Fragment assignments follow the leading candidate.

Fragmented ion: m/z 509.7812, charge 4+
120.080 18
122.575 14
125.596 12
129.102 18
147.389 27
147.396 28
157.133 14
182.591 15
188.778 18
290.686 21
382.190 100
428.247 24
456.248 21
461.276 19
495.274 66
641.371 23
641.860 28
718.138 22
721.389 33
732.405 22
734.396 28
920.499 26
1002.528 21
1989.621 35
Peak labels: y4 = 461.276 | y12²⁺ = 641.371 | y14²⁺ = 734.396 | b5 = 456.248 | y1-H2O = 129.102 | a5 = 428.247
ID: APSSLLDALEGHLASLEGKK, 60% or anything else, 40%

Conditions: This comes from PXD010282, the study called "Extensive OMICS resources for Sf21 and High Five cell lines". Species in the dataset: Spodoptera frugiperda and Trichoplusia ni. Experimental condition: strain: High Five; material: cells; extract: tryptic peptides, high pH reversed-phase prefractionated; method: MaxQuant Andromeda peak list, HCD FTMS. Proteolytic enzyme: trypsin. Peaks come from MaxQuant's processed lists, in which most multiply charged fragments are given as 1+.